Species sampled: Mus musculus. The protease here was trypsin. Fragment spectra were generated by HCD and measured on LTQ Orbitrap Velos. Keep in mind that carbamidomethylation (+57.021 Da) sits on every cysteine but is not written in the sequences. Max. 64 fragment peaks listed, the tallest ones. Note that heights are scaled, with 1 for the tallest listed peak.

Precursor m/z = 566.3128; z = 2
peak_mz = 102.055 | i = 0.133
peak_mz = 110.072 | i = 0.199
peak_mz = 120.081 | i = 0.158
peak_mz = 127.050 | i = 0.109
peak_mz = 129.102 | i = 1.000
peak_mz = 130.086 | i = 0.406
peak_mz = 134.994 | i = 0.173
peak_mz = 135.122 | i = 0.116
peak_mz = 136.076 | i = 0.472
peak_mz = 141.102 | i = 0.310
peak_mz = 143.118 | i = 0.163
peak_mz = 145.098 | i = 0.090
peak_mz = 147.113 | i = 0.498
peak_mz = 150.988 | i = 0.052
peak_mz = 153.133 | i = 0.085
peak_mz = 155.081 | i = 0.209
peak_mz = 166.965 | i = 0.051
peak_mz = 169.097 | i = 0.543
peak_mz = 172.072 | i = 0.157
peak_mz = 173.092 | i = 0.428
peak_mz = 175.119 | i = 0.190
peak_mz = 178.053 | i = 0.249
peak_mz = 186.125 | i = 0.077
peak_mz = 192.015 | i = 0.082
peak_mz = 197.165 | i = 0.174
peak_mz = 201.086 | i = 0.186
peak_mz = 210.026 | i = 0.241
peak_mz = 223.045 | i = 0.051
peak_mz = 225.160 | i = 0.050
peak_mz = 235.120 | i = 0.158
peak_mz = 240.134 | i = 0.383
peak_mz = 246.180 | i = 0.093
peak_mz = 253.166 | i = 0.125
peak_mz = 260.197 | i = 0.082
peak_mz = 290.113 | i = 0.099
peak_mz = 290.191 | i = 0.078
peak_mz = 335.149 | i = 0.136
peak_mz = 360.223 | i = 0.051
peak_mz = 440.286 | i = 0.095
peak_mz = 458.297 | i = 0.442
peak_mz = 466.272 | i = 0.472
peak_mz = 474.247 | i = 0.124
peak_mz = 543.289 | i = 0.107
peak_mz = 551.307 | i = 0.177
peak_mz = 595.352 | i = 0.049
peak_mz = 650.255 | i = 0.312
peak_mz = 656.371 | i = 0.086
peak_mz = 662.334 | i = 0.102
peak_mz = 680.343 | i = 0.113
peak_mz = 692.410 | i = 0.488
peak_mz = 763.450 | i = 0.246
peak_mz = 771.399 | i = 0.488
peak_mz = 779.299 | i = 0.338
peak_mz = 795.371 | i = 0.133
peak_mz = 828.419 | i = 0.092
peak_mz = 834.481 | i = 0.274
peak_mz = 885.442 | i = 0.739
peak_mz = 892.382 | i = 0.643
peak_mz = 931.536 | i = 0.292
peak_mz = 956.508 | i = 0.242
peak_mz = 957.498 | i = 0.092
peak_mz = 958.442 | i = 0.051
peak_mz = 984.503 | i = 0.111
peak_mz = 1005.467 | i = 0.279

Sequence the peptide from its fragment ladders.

The precursor appears at m/z 566.3128 with charge 2+; its neutral mass is 1130.611 Da.

The y ladder begins at 19.018 (water plus a proton) and is read from the C-terminus:
y1 147.113: +128.095 = K
y2 260.197: +113.084 = L/I
y4 458.297: +198.100 = a gap consistent with P + T
y5 595.352: +137.055 = H
y6 692.410: +97.058 = P
y7 763.450: +71.040 = A
y8 834.481: +71.031 = A
y9 931.536: +97.055 = P
From the final y ion to the whole peptide (MH+): 200.08 = a gap consistent with A + E

Putting the steps together: {200.08}PAAPH{198.100}LK. This is not a full sequence. L = Leu or Ile.

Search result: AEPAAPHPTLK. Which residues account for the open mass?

- AE: calculated 200.080, observed 200.08
- PT: calculated 198.100, observed 198.100
Its calculated mass is 1130.608 Da, and the precursor gives 1130.611.

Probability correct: 99%
Fragment matches: y1 at 147.11; y2 at 260.20; y4 at 458.30; y5 at 595.35; y6 at 692.41; y7 at 763.45; y8 at 834.48; y9 at 931.54; y9(2+) at 466.27; b2 at 201.09; y1-18 at 129.10; y1-17 at 130.09; y4-18 at 440.29; a2 at 173.09; int PAA at 240.13; int PAAPH at 474.25; immonium E at 102.06; immonium H at 110.07